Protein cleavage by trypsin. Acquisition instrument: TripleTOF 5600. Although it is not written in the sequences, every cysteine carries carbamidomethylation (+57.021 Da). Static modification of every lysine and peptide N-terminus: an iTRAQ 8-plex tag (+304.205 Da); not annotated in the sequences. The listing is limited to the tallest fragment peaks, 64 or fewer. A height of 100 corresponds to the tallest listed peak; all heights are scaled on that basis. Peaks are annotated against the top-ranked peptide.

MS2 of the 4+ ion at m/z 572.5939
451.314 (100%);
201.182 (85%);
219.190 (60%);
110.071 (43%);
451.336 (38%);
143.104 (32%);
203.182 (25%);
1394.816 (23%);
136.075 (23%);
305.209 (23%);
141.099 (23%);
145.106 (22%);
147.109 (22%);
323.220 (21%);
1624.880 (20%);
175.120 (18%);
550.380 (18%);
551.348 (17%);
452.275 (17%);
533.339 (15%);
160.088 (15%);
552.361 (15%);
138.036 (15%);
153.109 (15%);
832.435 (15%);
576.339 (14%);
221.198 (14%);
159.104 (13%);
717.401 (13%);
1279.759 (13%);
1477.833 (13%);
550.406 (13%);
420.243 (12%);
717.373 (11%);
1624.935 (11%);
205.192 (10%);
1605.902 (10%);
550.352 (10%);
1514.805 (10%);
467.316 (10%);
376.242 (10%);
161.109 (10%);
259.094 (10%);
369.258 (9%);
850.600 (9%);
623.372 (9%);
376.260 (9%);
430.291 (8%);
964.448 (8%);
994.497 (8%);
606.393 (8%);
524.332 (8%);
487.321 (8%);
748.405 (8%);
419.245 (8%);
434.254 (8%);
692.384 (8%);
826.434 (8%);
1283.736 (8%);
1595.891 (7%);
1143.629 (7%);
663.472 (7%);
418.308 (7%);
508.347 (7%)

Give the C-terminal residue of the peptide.
Lysine, written K.

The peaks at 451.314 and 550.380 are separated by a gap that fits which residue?
The gap is 99.066, which matches valine (V), residue mass 99.068.

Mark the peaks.
intact tag at 305.209, b1 2+ at 369.258, y1 at 451.314, b5-H2O 2+ at 524.332, b5 2+ at 533.339, y2 at 550.380, y3 at 663.472, b2 at 850.600, b7 at 1279.759, b8 at 1394.816, b9-H2O at 1477.833, b10 at 1624.880

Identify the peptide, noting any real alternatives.
KLGGTVDDTELVK (confident, 99%)